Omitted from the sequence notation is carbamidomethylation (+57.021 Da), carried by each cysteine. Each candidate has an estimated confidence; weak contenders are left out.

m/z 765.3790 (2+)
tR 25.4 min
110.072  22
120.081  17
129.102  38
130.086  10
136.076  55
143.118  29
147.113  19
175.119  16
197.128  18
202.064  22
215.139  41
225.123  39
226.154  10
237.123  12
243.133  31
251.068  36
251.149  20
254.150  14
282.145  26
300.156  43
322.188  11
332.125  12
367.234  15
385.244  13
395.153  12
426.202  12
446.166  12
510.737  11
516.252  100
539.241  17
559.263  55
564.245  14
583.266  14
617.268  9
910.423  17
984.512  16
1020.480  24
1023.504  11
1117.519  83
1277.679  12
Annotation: y1 +K at 147.113, y9++ at 510.737, y10 +P at 1117.519, y10++ at 559.263, b2 +EI at 243.133, b3 +G at 300.156, y1-H2O at 129.102, y1-NH3 at 130.086, b2-H2O at 225.123, b3-H2O at 282.145, a2 at 215.139
Suggested sequence: EIGIPPEQSMETAK
Reliability: 90%
Modified residues: none; Molecular formula: C65H108N16O24S; Precursor error: -0.6 ppm; Matched intensity: 40%; Backbone bonds with an ion: 5 of 13

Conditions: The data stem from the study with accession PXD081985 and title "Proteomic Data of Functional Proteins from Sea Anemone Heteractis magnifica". Sample details: organism: Heteractis magnifica; material: tentacle tissue. Proteins were digested with trypsin. Fragment spectra were generated by HCD and measured on Q Exactive.